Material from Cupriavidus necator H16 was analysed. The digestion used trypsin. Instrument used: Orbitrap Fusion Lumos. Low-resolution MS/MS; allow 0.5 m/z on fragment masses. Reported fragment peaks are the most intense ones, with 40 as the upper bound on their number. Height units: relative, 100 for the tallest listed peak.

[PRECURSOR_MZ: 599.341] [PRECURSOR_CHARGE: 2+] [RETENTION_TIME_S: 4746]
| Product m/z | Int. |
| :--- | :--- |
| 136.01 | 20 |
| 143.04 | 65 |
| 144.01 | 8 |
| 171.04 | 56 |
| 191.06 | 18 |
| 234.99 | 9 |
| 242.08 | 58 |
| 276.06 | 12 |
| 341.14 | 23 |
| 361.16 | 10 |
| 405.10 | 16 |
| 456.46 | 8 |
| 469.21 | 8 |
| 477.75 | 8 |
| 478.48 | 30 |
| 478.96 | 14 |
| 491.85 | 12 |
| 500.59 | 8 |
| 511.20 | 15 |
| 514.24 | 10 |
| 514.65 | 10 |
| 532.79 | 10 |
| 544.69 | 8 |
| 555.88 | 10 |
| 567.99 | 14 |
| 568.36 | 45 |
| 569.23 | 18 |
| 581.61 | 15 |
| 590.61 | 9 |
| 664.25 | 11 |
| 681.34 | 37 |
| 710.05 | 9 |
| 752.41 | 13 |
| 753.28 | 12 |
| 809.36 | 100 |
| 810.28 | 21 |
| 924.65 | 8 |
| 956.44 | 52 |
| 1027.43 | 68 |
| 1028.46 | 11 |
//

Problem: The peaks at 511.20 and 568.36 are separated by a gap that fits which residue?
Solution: The spacing of 57.16 matches glycine (G), whose residue mass is 57.02.

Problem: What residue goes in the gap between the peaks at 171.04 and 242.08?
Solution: The interval measures 71.04 and matches alanine (A), residue mass 71.04.

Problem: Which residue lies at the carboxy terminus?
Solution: Lysine, K.

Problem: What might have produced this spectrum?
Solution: AVAFGALGGLHGK (secure, 99%)

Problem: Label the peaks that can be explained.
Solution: 341.14: y3+; 511.20: y5+; 568.36: y6+; 681.34: y7+; 752.41: y8+; 809.36: y9+; 405.10: y9++; 956.44: y10+; 478.96: y10++; 1027.43: y11+; 514.24: y11++; 171.04: b2+; 242.08: b3+; 664.25: y7-NH3+; 143.04: a2+; 361.16: a4+; 569.23: y6+ isotope; 810.28: y9+ isotope; 1028.46: y11+ isotope

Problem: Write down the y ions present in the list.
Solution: y3, y5, y6, y7, y8, y9, y10 and y11.

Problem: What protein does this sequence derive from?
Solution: Fructose-1,6-bisphosphatase class 1 2 (fbp2, P19911), residues 44 to 56 (other genes whose proteins hold it: 1).